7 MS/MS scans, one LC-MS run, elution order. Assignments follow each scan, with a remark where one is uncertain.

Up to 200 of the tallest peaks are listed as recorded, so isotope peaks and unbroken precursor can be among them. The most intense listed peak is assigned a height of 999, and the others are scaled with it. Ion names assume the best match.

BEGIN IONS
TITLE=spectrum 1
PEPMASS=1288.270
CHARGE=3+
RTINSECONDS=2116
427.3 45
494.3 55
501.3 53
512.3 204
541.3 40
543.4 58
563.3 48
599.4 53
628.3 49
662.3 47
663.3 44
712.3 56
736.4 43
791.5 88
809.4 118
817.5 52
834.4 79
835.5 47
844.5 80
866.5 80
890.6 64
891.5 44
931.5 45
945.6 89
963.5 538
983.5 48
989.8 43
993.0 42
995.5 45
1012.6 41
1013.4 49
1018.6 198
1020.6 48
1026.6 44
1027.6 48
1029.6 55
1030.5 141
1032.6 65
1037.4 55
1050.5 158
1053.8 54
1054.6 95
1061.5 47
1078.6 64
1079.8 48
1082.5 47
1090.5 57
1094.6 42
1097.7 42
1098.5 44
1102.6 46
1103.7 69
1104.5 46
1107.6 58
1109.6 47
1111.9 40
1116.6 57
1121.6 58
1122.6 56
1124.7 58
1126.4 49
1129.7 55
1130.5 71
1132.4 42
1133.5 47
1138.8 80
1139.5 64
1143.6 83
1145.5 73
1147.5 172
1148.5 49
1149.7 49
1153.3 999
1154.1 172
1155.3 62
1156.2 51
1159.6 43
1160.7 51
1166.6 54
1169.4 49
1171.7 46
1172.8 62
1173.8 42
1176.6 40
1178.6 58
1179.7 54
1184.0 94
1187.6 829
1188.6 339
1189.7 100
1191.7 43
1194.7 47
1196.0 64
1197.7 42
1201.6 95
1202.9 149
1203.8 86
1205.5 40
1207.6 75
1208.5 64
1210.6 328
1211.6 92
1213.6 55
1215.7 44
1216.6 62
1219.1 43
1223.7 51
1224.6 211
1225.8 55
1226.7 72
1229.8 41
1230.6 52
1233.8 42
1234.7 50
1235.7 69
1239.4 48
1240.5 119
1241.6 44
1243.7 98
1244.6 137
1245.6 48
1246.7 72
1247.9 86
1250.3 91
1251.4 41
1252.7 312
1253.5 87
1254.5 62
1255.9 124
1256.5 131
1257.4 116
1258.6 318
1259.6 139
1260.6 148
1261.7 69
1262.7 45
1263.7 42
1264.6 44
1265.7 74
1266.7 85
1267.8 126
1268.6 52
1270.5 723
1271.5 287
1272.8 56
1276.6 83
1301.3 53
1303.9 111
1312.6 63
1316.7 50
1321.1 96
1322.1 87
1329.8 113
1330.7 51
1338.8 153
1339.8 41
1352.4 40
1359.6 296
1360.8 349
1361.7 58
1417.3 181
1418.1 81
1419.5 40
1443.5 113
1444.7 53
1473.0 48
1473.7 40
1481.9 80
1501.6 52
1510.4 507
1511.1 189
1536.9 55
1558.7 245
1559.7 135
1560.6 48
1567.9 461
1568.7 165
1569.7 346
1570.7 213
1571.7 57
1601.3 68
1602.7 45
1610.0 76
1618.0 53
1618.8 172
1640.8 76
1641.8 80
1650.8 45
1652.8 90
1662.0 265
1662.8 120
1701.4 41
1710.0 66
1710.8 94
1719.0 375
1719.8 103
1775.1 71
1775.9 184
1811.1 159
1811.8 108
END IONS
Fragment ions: 541.3 [b5], 563.3 [y5], 628.3 [b6], 662.3 [y6], 712.3 [b7-NH3], 791.5 [y7], 844.5 [b8], 1013.4 [b10-NH3], 1018.6 [y20++], 1030.5 [b10], 1090.5 [y10], 1143.6 [b11], 1147.5 [b23++], 1153.3 [y23++], 1184.0 [y35+++], 1187.6 [y11], 1188.6 [y11 iso1], 1210.6 [y24++], 1240.5 [b12-NH3], 1243.7 [b25-H2O++], 1250.3 [y37+++], 1252.7 [b25++], 1258.6 [y12], 1259.6 [y12 iso1], 1303.9 [y26++], 1329.8 [b27-H2O++], 1338.8 [b27++], 1359.6 [y13], 1360.8 [y27++], 1417.3 [y28++], 1443.5 [b14], 1444.7 [b14 iso1], 1510.4 [y30++], 1558.7 [b15], 1559.7 [b15 iso1], 1567.9 [y31++], 1569.7 [y15], 1570.7 [y15 iso1], 1640.8 [y16], 1641.8 [y16 iso1], 1652.8 [y33-H2O++], 1662.0 [y33++], 1719.0 [y34++], 1811.1 [y36++]
Peptide call: NQALNSTN[Deamidated]GELNADDPTAGHSNAPITAPAEVEVADETK
Est. probability: 95%
Order not shown by the fragments: G9-E10, A13-D14, P16-A18, G19-N22, P24-I25, A29-V31, A34-K38

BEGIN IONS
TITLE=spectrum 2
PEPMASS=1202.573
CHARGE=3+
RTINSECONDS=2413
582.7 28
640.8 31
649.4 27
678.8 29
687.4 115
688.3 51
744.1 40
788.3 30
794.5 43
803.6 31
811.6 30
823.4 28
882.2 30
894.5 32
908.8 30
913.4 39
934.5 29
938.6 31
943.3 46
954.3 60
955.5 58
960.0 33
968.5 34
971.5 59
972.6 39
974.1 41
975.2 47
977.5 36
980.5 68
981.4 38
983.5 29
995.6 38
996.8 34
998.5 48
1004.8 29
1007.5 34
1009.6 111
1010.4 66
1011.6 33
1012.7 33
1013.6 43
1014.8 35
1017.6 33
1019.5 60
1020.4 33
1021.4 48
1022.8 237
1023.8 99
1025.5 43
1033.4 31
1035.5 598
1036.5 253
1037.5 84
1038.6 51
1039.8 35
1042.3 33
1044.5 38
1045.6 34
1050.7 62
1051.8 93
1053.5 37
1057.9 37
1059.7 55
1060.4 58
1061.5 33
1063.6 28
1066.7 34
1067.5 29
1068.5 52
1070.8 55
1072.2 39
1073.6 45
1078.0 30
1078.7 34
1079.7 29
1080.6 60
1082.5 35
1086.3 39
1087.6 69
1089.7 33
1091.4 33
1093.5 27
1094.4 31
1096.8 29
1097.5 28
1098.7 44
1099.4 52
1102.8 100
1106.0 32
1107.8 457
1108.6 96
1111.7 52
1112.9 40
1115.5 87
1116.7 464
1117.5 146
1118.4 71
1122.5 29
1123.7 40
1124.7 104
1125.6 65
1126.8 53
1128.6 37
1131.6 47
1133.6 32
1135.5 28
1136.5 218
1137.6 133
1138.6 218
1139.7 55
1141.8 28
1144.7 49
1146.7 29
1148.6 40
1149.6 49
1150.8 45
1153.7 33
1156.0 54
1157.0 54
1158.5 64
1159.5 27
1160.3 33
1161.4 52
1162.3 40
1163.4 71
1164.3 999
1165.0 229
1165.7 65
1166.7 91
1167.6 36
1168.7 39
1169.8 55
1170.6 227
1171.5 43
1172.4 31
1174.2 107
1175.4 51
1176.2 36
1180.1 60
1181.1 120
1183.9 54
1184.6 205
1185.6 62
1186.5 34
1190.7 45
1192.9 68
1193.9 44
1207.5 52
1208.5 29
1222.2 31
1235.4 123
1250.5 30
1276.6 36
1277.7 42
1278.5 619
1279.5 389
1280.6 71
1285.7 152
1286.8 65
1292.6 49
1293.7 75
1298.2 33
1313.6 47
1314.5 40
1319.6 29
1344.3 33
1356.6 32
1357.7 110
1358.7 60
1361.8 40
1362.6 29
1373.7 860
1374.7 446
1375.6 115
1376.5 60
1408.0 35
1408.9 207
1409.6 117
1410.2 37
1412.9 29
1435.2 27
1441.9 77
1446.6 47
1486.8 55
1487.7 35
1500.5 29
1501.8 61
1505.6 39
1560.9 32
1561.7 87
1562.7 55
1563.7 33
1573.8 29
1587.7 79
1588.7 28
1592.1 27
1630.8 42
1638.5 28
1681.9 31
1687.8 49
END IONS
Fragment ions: 687.4 [y13++], 980.5 [b8], 981.4 [b8 iso1], 1009.6 [b19++], 1022.8 [y19++], 1035.5 [y10], 1036.5 [y10 iso1], 1107.8 [b21-H2O++], 1115.5 [y21++], 1116.7 [b21++], 1136.5 [b10], 1137.6 [b10 iso1], 1164.3 [y22++], 1165.0 [b22++], 1207.5 [b11], 1208.5 [b11 iso1], 1235.4 [y24++], 1278.5 [b12], 1279.5 [b12 iso1], 1285.7 [b24++], 1373.7 [y13], 1374.7 [y13 iso1], 1446.6 [b14], 1486.8 [y14], 1487.7 [y14 iso1], 1561.7 [b15], 1562.7 [b15 iso1], 1587.7 [y15], 1588.7 [y15 iso1]
Peptide call: HQQEQEAEGVAAPADPEMVTLPLQPSSTM[Oxidation]GQVGR via the M+1 peak
Est. probability: 90%
Order not shown by the fragments: H1-E8, G9-V10, P16-V19, L23-Q24, P25-R34

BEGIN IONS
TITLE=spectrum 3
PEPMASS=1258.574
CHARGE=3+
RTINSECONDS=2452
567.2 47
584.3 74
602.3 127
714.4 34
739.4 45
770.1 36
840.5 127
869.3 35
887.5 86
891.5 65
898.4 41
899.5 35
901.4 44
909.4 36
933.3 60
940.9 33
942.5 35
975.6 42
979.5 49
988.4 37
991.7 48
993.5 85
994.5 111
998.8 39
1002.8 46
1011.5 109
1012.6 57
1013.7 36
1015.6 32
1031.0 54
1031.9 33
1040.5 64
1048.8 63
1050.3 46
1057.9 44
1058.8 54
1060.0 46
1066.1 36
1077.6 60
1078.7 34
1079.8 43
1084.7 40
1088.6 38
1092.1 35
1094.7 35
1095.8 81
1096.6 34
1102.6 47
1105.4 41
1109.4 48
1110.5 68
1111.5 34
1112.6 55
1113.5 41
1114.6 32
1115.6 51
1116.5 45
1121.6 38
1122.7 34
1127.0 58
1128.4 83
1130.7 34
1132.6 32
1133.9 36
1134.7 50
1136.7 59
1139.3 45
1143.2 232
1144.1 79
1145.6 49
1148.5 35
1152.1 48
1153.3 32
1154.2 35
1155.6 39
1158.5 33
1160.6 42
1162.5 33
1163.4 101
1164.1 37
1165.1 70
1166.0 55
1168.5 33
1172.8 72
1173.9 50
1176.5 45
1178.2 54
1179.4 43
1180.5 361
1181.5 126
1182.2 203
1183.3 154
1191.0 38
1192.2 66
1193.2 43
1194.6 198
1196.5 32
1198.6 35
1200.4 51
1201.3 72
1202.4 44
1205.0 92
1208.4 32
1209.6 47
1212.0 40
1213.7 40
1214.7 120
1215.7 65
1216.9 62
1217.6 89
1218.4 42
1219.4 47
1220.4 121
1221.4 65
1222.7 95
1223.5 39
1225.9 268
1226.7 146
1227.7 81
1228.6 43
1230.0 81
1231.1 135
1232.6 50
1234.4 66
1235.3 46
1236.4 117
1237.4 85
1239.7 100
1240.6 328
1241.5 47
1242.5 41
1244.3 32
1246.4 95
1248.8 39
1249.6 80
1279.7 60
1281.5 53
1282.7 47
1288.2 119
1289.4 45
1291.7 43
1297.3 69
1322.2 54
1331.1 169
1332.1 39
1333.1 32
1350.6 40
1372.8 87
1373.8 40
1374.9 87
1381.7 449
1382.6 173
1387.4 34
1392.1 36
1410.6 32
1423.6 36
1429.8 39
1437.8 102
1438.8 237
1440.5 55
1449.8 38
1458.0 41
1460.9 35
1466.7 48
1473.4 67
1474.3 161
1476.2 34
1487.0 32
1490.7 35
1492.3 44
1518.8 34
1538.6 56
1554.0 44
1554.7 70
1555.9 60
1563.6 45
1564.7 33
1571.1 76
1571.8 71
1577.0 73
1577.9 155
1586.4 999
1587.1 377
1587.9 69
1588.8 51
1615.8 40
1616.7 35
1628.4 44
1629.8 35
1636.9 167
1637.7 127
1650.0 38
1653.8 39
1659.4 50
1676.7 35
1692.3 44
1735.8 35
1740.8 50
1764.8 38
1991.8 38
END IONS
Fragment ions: 567.2 [y5], 602.3 [b6], 739.4 [y7], 840.5 [y8], 898.4 [b9], 993.5 [b10-H2O], 994.5 [b10-NH3], 1011.5 [b10], 1012.6 [b10 iso1], 1112.6 [b11], 1113.5 [b11 iso1], 1143.2 [y21++], 1163.4 [y32+++ or y11-NH3], 1180.5 [y11], 1181.5 [y11 iso1], 1182.2 [y33+++ or b22++], 1246.4 [b23++], 1281.5 [y12], 1282.7 [y12 iso1], 1288.2 [b24-H2O++], 1331.1 [y24++], 1372.8 [y25-H2O++], 1381.7 [y25++], 1538.6 [y14], 1586.4 [y29++], 1636.9 [y30++], 1653.8 [y15], 1676.7 [b16]
Peptide call: DLGSQTPQALTFNDGMSEVKDEQTPGWTTAASDM[Oxidation]K via the M+1 peak
Est. probability: 85%
Competing matches: other (confidence 15%)
Order not shown by the fragments: D1-Q5, P7-A9, F12-D14, G15-M16, S17-K20, E22-Q23, P25-W27, T29-A30, A31-K35

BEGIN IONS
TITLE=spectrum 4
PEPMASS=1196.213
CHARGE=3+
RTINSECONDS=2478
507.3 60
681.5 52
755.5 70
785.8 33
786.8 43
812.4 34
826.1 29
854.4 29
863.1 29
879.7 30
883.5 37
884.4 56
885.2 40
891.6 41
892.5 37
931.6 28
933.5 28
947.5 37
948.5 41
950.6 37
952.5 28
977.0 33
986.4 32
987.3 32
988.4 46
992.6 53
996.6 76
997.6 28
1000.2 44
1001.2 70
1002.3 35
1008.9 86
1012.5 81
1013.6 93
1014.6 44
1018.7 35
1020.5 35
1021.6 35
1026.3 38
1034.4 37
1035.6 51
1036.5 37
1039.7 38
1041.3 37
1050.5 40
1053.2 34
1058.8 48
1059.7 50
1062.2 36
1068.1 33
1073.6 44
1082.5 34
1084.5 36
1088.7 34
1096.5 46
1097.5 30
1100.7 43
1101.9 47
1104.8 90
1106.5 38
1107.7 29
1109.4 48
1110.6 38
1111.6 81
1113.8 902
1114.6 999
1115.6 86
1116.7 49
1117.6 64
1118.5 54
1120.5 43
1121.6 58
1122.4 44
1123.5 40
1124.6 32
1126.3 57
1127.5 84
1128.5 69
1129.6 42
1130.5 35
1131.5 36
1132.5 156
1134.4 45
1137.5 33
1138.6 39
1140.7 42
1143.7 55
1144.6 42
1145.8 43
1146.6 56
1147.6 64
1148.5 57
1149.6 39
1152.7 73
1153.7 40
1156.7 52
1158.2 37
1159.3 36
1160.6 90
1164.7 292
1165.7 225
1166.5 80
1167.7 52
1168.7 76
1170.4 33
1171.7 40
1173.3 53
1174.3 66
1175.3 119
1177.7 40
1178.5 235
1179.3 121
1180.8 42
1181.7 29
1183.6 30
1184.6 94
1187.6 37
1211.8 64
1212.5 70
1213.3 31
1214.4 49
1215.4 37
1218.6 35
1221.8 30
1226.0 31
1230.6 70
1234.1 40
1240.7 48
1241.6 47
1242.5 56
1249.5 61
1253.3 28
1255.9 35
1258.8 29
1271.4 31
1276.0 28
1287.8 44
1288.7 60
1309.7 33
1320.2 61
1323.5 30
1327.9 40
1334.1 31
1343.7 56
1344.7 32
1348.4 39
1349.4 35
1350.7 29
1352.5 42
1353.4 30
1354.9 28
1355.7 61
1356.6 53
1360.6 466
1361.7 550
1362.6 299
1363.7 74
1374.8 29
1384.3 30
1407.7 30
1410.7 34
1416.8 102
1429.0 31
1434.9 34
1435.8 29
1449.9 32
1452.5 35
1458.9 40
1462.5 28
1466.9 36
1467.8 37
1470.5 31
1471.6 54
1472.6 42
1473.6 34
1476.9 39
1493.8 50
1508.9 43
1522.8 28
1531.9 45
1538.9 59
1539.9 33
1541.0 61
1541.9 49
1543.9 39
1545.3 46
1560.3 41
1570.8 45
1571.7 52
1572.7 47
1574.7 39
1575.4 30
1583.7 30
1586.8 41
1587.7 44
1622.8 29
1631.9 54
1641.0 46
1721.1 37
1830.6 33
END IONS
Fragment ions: 755.5 [y6], 884.4 [y7], 885.2 [y7 iso1], 891.6 [b9], 1008.9 [y17++], 1013.6 [y8], 1014.6 [y8 iso1], 1035.6 [b11], 1036.5 [b11 iso1], 1111.6 [y9-NH3], 1113.8 [y19++], 1164.7 [b12], 1165.7 [b12 iso1], 1360.6 [b14], 1416.8 [b27++], 1586.8 [y13], 1587.7 [y13 iso1]
Peptide call: SQGPVHITAGSEPVPIGEDEDDDLDQ[Deamidated]ETFSIC[Carbamidomethyl]K
Est. probability: 65%
Competing matches: SQGPVHITAGSEPVPIGEDEDDDLDQETFSIC[Carbamidomethyl]K via the M+1 peak (confidence 10%); other (confidence 25%)
The 1 Da shift has two readings: isotope or deamidation.

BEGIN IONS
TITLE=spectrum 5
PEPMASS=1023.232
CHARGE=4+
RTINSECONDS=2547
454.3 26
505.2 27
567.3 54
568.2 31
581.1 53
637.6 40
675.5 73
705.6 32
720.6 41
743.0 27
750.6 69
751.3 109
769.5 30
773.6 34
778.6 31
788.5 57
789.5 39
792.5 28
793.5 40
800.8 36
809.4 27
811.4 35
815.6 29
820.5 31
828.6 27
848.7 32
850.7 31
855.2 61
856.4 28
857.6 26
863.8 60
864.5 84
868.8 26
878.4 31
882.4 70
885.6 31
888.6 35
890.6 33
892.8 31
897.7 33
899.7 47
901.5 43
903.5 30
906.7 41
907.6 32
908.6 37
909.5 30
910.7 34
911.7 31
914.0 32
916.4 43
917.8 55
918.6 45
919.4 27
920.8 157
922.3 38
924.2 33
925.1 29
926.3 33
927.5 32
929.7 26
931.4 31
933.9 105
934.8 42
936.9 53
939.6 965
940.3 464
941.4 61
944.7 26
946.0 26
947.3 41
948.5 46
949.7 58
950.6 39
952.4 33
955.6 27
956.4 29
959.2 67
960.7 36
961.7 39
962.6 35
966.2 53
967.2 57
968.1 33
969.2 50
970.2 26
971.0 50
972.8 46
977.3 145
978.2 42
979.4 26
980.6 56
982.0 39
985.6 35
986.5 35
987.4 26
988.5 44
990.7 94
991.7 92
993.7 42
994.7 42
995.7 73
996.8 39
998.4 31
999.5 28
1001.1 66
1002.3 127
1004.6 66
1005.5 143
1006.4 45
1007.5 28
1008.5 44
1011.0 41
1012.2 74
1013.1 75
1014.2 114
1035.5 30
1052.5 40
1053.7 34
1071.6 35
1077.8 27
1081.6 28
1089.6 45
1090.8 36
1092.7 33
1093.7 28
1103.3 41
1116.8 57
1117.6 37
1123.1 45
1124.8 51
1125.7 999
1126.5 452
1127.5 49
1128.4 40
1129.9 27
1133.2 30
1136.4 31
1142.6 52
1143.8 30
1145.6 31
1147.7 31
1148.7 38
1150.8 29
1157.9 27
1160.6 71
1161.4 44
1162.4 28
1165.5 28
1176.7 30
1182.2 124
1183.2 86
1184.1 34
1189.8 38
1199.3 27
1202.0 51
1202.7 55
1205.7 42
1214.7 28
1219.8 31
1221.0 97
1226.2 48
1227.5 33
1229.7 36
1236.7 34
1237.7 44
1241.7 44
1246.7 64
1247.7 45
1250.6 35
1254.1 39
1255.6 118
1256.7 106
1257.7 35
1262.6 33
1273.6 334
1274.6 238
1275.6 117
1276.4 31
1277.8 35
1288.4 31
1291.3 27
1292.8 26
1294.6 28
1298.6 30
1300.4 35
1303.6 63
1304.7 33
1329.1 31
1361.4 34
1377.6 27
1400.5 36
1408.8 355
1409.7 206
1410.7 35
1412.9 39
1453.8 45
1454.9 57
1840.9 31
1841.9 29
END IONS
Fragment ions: 864.5 [b15++], 920.8 [b16++], 933.9 [y25-H2O+++], 977.3 [y8-NH3 or y26+++], 990.7 [b8], 1089.6 [b9], 1125.7 [y20++], 1160.6 [b10], 1161.4 [b10 iso1], 1182.2 [y21++], 1255.6 [b11-H2O], 1256.7 [b11-H2O iso1], 1273.6 [b11], 1274.6 [b11 iso1], 1408.8 [y25++], 1840.9 [b16], 1841.9 [b16 iso1]
Peptide call: EDKLPYEDVAIPLN[Deamidated]ELPEPEQDN[Deamidated]GGTTESVKEQEM[Oxidation]K
Est. probability: 35%
Competing matches: EDKLPYEDVAIPLNELPEPEQDN[Deamidated]GGTTESVKEQ[Deamidated]EM[Oxidation]K (confidence 25%); EDKLPYEDVAIPLN[Deamidated]ELPEPEQDNGGTTESVKEQ[Deamidated]EM[Oxidation]K (confidence 10%); EDKLPYEDVAIPLNELPEPEQ[Deamidated]DNGGTTESVKEQEM[Oxidation]K via the M+1 peak (confidence 5%); other (confidence 25%)

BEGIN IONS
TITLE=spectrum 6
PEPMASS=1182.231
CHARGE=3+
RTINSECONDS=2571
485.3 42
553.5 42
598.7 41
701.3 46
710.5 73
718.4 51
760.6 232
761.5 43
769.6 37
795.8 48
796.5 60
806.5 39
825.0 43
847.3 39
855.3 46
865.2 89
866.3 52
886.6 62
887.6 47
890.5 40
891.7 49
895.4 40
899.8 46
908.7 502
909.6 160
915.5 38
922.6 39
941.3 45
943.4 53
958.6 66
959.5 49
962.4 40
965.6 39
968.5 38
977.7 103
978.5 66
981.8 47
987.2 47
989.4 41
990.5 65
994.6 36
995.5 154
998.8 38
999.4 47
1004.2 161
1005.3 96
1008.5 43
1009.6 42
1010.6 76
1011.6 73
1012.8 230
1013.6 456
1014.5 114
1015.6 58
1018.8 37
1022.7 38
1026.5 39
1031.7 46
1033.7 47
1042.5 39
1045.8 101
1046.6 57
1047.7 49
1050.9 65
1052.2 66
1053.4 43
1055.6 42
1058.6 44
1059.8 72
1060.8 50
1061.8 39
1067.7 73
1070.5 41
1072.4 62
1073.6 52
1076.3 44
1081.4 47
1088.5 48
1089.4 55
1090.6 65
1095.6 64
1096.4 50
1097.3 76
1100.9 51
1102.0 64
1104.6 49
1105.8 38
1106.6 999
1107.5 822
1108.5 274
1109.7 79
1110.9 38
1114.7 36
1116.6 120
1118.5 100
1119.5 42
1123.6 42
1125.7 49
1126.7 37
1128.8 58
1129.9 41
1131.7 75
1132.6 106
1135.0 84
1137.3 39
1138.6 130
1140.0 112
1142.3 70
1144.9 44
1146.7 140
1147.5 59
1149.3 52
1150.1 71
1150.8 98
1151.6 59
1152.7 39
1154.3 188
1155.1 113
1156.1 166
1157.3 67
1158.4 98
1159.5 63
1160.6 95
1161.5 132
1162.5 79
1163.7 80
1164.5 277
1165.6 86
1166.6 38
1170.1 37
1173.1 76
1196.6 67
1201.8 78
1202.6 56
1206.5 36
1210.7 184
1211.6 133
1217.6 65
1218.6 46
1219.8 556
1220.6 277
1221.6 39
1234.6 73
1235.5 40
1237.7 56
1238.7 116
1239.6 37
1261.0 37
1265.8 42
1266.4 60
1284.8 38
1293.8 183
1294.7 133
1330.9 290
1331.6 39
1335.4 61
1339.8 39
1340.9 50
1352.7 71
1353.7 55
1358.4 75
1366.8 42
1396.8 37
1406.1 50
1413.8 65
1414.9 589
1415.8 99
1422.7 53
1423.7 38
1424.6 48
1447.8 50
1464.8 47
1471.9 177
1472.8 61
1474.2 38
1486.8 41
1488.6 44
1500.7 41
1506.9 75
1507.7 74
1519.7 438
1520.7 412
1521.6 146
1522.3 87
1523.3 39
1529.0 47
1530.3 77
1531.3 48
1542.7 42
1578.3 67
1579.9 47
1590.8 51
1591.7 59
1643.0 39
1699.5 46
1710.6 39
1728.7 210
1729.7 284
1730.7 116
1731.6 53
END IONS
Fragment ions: 718.4 [b7], 760.6 [y13++], 865.2 [b16++], 908.7 [y16++], 977.7 [b18++], 1004.2 [b19-H2O++], 1012.8 [b19++], 1106.6 [y9], 1107.5 [y9 iso1], 1138.6 [b11], 1146.7 [b22-H2O++], 1154.3 [y20++], 1210.7 [b23-H2O++], 1219.8 [b23++], 1234.6 [y10], 1235.5 [y10 iso1], 1237.7 [b12], 1352.7 [b13], 1353.7 [b13 iso1], 1422.7 [y12], 1423.7 [y12 iso1], 1519.7 [y13], 1520.7 [y13 iso1], 1590.8 [y14], 1591.7 [y14 iso1], 1728.7 [b16]
Peptide call: LGSHPLLFSGEVDC[Carbamidomethyl]TDPQAPSTQPPTC[Carbamidomethyl]YVELK via the M+1 peak
Est. probability: 40%
Competing matches: LGSHPLLFSGEVDC[Carbamidomethyl]TDPQ[Deamidated]APSTQPPTC[Carbamidomethyl]YVELK (confidence 25%); other (confidence 35%)
The 1 Da shift has two readings: isotope or deamidation.

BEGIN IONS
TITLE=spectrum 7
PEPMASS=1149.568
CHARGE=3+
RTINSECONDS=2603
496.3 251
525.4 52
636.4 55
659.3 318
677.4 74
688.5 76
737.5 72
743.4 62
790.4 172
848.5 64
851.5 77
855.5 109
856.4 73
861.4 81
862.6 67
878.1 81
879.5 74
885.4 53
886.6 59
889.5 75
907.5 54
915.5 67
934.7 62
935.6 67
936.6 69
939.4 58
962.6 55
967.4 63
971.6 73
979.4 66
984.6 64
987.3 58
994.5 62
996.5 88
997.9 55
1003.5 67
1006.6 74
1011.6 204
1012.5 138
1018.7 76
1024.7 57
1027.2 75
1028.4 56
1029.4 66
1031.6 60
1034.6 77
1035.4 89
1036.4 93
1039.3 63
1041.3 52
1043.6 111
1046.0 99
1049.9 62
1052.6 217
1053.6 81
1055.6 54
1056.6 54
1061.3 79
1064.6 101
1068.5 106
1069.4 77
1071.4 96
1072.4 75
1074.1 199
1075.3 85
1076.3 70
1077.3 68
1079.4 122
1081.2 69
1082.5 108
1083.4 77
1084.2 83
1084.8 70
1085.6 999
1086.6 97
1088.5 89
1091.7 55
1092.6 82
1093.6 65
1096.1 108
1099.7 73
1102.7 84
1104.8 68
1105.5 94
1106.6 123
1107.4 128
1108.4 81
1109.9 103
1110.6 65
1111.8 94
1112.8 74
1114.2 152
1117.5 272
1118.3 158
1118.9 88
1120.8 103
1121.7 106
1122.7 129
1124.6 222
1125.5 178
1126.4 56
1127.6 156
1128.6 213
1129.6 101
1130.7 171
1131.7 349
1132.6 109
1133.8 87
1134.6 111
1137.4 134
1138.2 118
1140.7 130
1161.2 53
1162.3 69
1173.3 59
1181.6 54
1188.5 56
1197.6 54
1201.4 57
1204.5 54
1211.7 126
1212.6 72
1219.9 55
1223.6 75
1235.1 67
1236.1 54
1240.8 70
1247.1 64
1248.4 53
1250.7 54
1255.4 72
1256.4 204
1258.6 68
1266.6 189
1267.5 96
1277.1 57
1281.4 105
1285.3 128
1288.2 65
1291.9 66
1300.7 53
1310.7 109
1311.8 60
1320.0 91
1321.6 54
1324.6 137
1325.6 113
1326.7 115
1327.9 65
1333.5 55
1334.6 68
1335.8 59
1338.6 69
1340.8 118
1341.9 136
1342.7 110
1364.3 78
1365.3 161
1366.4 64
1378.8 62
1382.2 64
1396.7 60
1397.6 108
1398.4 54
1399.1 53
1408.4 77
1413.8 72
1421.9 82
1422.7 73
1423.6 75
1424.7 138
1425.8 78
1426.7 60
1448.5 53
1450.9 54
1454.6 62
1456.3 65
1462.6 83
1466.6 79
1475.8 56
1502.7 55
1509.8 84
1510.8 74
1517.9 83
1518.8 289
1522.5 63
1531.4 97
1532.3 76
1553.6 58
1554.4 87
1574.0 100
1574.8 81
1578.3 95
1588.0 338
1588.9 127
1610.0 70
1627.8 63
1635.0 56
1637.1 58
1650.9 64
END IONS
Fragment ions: 790.4 [b7-NH3], 851.5 [y7], 935.6 [b8], 1085.6 [y20++ or b30-H2O+++], 1106.6 [y10-H2O], 1124.6 [y10], 1125.5 [y10 iso1], 1134.6 [y21++], 1211.7 [y11], 1212.6 [y11 iso1], 1324.6 [y12], 1325.6 [y12 iso1], 1518.8 [y27++], 1588.0 [b29++], 1610.0 [y15]
Peptide call: GPQQPIWKPFPN[Deamidated]Q[Deamidated]DSDSVVLSGTDSELHIPR
Est. probability: 20%
Competing matches: GPQQ[Deamidated]PIWKPFPN[Deamidated]QDSDSVVLSGTDSELHIPR (confidence 15%); GPQ[Deamidated]QPIWKPFPN[Deamidated]QDSDSVVLSGTDSELHIPR (confidence 15%); GPQQPIWKPFPN[Deamidated]QDSDSVVLSGTDSELHIPR via the M+1 peak (confidence 15%); other (confidence 35%)

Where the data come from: Sample conditions: run type: standard; material: synthetic tryptic peptide pool. MS/MS on Orbitrap Fusion ETD, fragmentation by CID. Fragments were measured at unit resolution, so match them within 0.5 m/z. Material: synthetic peptides.